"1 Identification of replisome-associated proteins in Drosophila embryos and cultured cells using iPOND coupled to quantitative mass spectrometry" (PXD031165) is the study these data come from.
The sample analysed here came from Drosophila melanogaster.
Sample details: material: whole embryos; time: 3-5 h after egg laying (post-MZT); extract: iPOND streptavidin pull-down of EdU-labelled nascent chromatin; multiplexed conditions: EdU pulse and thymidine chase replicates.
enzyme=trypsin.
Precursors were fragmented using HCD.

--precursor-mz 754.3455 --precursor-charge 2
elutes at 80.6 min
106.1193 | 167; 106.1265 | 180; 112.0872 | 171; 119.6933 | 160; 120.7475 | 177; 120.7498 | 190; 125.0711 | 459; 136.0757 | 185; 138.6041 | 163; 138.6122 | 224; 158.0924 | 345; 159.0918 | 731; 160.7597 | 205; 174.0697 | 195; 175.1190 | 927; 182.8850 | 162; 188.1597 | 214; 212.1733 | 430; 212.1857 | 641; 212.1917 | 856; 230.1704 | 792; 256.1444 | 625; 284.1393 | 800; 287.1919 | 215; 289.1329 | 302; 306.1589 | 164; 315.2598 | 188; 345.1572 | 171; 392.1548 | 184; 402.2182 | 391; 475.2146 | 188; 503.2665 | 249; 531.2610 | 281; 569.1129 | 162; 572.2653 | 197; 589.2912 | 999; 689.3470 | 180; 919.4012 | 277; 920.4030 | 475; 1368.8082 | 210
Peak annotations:
ion	m/z
y4	589.2912
y1	175.1190
cleaved tag	230.1704
immonium W	159.0918
b2	402.2182
y1-NH3	158.0924
y2-NH3	289.1329
b3	531.2610
b6	919.4012
a3	503.2665
b1	287.1919
y4-NH3	572.2653
y3-NH3	475.2146
immonium R-NH3	112.0872
y2	306.1589
Peptide call: (tmt)-GDEWSDPWMR (very strong)
Mods: a TMT 6/10/11-plex tag on the N-terminus
Elemental formula: C64[13C]4H95N16[15N]O20S
Error: -0.0 ppm
Matched intensity: 45%
Bonds covered: 6 of 9
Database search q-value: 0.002
Precursor neutral mass: 1506.676 Da
Order not shown by the fragments: W4-D6, P7-W8